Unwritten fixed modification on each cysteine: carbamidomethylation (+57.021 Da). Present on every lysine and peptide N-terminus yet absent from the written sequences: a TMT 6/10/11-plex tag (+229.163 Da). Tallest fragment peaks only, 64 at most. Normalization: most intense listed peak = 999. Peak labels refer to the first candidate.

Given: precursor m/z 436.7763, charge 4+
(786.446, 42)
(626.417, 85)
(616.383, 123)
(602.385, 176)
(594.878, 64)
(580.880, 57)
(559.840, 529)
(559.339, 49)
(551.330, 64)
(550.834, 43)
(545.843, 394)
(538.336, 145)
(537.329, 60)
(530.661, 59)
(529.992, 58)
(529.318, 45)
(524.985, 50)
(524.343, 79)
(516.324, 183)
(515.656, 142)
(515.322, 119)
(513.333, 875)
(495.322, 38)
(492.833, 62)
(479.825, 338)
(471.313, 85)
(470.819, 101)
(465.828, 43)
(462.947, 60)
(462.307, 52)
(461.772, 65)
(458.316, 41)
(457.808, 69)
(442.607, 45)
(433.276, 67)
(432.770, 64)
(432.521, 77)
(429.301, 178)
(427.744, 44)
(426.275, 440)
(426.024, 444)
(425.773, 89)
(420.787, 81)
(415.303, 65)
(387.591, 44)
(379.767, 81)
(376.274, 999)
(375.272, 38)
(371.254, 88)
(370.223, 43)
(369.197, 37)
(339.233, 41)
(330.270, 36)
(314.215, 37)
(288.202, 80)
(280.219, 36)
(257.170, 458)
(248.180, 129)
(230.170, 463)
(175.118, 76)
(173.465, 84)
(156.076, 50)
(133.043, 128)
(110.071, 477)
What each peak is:
110.071,imm(H)
230.170,cleaved tag
257.170,y2^2
314.215,b2-NH3^2
376.274,y1
432.521,precursor-NH3^4
432.770,precursor-NH3^4 M+1
495.322,y2-H2O
513.333,y2
550.834,b6-H2O^2
559.840,b6^2
616.383,b7^2
626.417,y3
Peptide matches:
* KGMETLLHK: 0.75
* other: 0.25
Measured neutral mass: 1743.076 Da

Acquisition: Source species: Thermochaetoides thermophila. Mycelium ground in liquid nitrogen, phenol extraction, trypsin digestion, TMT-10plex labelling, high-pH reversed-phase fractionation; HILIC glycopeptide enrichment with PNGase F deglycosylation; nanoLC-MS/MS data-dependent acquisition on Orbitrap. The sample: strain: CGMCC 3.17990; material: mycelium; medium: CCM medium; time: 3 days growth; temperature: 30, 50 and 55 °C mixed in one TMT set; fraction: 10. Proteins were proteolysed with trypsin. Setup: Q Exactive Plus, HCD.